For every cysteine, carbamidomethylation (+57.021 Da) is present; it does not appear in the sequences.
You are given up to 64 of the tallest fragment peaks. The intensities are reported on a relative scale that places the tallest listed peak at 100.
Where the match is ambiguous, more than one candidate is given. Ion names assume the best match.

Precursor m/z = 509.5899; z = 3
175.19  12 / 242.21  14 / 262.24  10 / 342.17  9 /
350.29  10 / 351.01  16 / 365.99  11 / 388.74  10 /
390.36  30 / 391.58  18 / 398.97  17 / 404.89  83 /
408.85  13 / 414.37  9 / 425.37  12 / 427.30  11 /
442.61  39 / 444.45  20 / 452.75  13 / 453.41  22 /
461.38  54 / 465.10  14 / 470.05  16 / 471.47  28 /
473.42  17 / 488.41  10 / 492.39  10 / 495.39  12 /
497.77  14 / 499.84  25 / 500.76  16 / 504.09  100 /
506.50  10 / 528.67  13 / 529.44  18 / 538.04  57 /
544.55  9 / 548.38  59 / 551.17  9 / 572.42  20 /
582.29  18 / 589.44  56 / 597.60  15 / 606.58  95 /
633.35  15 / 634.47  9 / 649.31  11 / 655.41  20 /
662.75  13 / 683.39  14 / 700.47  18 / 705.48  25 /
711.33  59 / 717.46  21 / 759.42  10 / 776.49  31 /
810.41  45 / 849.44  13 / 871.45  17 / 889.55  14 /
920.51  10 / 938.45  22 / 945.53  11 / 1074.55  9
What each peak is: 175.19: y1, 262.24: y2, 390.36: y3, 461.38: y4, 589.44: y5, 717.46: y6, 408.85: y7++, 945.53: y8, 473.42: y8++, 1074.55: y9, 538.04: y9++, 606.58: y10++, 404.89: y10+++, 442.61: y11+++, 453.41: b4, 582.29: b5, 711.33: b6, 810.41: b7, 938.45: b8, 470.05: b8++, 633.35: b11++, 700.47: y6-NH3, 920.51: b8-H2O
Suggested sequence: DSLHEEVQQAKSR 99%
Mods: none; Chemical formula: C62H103N21O24; Theoretical neutral mass: 1525.7485 Da; Precursor error: -0.4 ppm; Share of listed intensity explained: 50%; Bonds covered: 11 of 12; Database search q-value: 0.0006; Taxon: Pogona vitticeps; Observed mass: 1525.748 Da

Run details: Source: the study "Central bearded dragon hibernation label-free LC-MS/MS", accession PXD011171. The sample under study is from Pogona vitticeps. The enzyme used for digestion was trypsin. The data come from Orbitrap Fusion Lumos. MS2 resolution: low (0.5 m/z tolerance).